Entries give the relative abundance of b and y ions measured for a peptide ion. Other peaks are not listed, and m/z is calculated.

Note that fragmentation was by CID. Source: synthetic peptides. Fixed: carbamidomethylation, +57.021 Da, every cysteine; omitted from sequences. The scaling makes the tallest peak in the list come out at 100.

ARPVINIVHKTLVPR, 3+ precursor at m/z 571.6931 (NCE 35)
175.12 10 y1
186.12 1 y3++
228.15 5 b2
269.18 1 b5++
272.17 9 y2
293.19 1 y5++
325.20 4 b3
326.20 8 b6++
357.24 2 y6++
371.24 100 y3
382.74 9 b7++
424.27 6 b4
425.77 28 y7++
432.28 7 b8++
475.30 8 y8++
484.32 19 y4
500.81 19 b9++
531.84 4 y9++
537.35 9 b5
564.85 23 b10++
585.37 46 y5
615.38 24 b11++
645.41 4 y11++
651.39 15 b6
713.47 31 y6
721.45 11 b13++
743.47 30 y13++
764.48 21 b7
769.98 5 b14++
821.52 1 y14++
850.53 24 y7
863.55 36 b8
949.59 4 y8
1000.61 6 b9

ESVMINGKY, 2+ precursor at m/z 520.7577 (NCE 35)
182.08 20 y1
217.08 1 b2
241.12 1 y4++
297.67 1 y5++
310.18 3 y2
316.15 3 b3
363.19 4 y6++
367.20 27 y3
412.72 9 y7++
430.22 19 b8++
447.19 3 b4
456.24 1 y8++
481.24 100 y4
560.27 4 b5
594.32 45 y5
674.32 1 b6
725.37 23 y6
731.34 3 b7
824.43 13 y7
859.43 14 b8
911.47 1 y8

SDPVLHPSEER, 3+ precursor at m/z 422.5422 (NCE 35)
175.12 3 y1
203.07 11 b2
217.11 1 y3++
300.12 1 b3
304.16 1 y2
309.15 1 y5++
325.17 1 b6++
373.70 1 b7++
377.68 1 y6++
399.19 1 b4
417.21 1 b8++
433.20 1 y3
434.22 1 y7++
481.73 1 b9++
483.75 1 y8++
512.27 1 b5
520.24 1 y4
532.28 100 y9++
546.25 1 b10++
589.79 1 y10++
617.29 2 y5
649.33 1 b6
746.38 1 b7
754.35 1 y6
867.43 1 y7

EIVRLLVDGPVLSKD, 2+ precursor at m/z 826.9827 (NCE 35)
243.13 1 b2
262.14 2 y2
342.20 1 b3
349.17 5 y3
412.27 1 b7++
415.72 1 y8++
462.26 7 y4
465.25 1 y9++
498.30 3 b9++
498.30 3 b4
546.82 2 b10++
561.32 1 y5
578.33 1 y11++
596.36 3 b11++
611.39 2 b5
652.90 1 b12++
656.39 1 y12++
658.38 2 y6
696.42 4 b13++
705.92 1 y13++
715.40 65 y7
724.47 12 b6
760.46 2 b14++
762.46 5 y14++
823.54 1 b7
830.43 1 y8
929.49 5 y9
938.57 100 b8
995.59 7 b9
1042.58 2 y10
1092.64 1 b10
1155.66 2 y11
1191.71 19 b11
1304.79 22 b12
1311.76 1 y12
1391.83 10 b13
1410.83 1 y13

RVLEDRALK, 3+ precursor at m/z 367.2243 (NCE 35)
147.11 10 y1
166.12 1 y3++
185.13 1 b3++
244.17 20 y4++
249.66 1 b4++
256.18 3 b2
260.20 1 y2
301.68 100 y5++
307.17 1 b5++
331.23 1 y3
369.26 1 b3
385.22 11 b6++
420.74 21 b7++
422.75 1 y7++
472.28 2 y8++
477.28 89 b8++
498.30 47 b4
602.36 1 y5
613.33 9 b5
731.40 1 y6
769.43 1 b6
840.47 1 b7
844.49 1 y7
943.56 1 y8
953.55 1 b8